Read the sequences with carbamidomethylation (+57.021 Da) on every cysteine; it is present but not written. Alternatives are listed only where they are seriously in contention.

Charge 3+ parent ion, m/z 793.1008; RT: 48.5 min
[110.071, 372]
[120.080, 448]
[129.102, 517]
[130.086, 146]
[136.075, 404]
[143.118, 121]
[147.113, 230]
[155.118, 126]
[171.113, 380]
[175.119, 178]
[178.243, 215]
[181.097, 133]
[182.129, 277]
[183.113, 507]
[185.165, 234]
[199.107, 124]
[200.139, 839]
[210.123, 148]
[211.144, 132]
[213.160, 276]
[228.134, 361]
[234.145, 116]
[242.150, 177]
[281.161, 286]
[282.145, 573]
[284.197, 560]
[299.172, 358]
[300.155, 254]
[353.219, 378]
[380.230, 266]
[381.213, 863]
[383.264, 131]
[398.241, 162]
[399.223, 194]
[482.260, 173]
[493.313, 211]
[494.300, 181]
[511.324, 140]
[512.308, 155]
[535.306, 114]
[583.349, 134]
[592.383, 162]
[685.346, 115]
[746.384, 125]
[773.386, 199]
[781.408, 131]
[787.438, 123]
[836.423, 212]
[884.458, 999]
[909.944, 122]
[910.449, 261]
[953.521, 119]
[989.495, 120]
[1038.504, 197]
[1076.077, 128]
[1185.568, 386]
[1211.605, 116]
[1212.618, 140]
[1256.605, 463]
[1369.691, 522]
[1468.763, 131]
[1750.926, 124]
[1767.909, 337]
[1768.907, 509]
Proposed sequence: QVAVLVPTTVLAFQHYQTFSK
ID confidence: 0.99
Other candidates: n/a
PTMs: none; Calculated mass: 2376.2842 Da; Bonds covered: 16 of 20; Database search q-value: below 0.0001; From protein: Transcription-repair-coupling factor (mfd, A0A2A6EEI1); Measured neutral mass: 2376.281 Da; Residues the ladder does not order: Q1-V2, P7-T9, Y16-Q17
Ion assignments: {"147.113": "y1", "234.145": "y2", "381.213": "y3", "482.260": "y4", "773.386": "y6", "910.449": "y7", "1038.504": "y8", "1185.568": "y9", "1256.605": "y10", "1369.691": "y11", "685.346": "y11++", "1468.763": "y12", "1767.909": "y15", "884.458": "y15++", "228.134": "b2", "299.172": "b3", "398.241": "b4", "511.324": "b5", "129.102": "y1-H2O", "130.086": "y1-NH3", "210.123": "b2-H2O", "281.161": "b3-H2O", "282.145": "b3-NH3", "380.230": "b4-H2O", "493.313": "b5-H2O", "494.300": "b5-NH3", "592.383": "b6-H2O", "200.139": "a2", "143.118": "int VA-CO", "171.113": "int VA", "181.097": "int PT-H2O", "185.165": "int VL-CO", "199.107": "int PT", "213.160": "int VL", "284.197": "int AVL", "300.155": "int PTT", "383.264": "int VAVL", "399.223": "int VPTT", "512.308": "int PTTVL", "583.349": "int PTTVLA", "110.071": "immonium H", "120.080": "immonium F", "136.075": "immonium Y", "1768.907": "y15 M+1"}

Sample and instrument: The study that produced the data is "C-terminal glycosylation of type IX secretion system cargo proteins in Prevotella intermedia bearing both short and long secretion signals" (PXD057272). Sample: Prevotella intermedia ATCC 25611 = DSM 20706. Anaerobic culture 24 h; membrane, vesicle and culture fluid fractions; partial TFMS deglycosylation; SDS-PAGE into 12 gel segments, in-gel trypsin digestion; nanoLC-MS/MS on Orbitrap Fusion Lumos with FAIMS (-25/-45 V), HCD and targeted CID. Conditions of this sample: strain: ATCC 25611; medium: brain-heart infusion and tryptic soy broth with hemin, vitamin K and cysteine; time: 24 h growth. Digestion was done with trypsin. Spectra from Orbitrap Fusion Lumos.